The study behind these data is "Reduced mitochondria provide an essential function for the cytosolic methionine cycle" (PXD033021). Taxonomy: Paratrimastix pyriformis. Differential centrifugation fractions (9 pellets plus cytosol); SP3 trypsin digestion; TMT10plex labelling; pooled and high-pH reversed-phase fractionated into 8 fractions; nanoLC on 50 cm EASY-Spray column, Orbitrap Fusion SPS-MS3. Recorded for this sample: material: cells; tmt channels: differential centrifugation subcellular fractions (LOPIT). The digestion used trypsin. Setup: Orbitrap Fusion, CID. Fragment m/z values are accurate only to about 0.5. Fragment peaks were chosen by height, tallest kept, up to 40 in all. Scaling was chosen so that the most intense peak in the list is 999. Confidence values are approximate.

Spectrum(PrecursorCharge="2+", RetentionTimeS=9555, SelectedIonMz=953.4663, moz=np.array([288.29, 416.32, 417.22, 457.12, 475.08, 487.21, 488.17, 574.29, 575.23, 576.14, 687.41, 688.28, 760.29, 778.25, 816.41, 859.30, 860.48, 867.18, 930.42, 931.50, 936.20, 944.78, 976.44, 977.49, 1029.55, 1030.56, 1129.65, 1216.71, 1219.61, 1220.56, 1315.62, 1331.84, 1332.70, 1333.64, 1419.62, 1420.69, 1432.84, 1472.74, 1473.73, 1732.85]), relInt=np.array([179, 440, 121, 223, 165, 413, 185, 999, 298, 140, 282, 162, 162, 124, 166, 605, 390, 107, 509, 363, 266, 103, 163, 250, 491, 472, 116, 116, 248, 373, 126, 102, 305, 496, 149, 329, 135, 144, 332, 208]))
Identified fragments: y2 at 288.29, y3 at 416.32, y4 at 487.21, y5 at 574.29, y6 at 687.41, y7 at 816.41, y8 at 930.42, y9 at 1029.55, y16 at 1732.85, y16²⁺ at 867.18, b4 at 475.08, b7 at 778.25, b9 at 976.44, b11 at 1219.61, b12 at 1332.70, b13 at 1419.62, b4-H2O at 457.12, b7-H2O at 760.29, b8-H2O at 859.30, b12-NH3 at 1315.62, b14-H2O at 1472.74, precursor-H2O²⁺ at 944.78, y3+i at 417.22, y4+i at 488.17, y5+i at 575.23, y6+i at 688.28, b8-H2O+i at 860.48, y8+i at 931.50
Possible sequences:
1) (ac)-METATDSVVNELSAQLR, 0.99
Formula: C78H132N22O31S
Calculated mass: 1904.9150 Da
Explained intensity: 71%
Backbone bonds with an ion: 11 of 16
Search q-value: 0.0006
Source protein: Ribosome production factor 2 homolog (PAPYR_3251, A0ABQ8UQP0)
Residues: 1-17
Observed mass: 1904.918 Da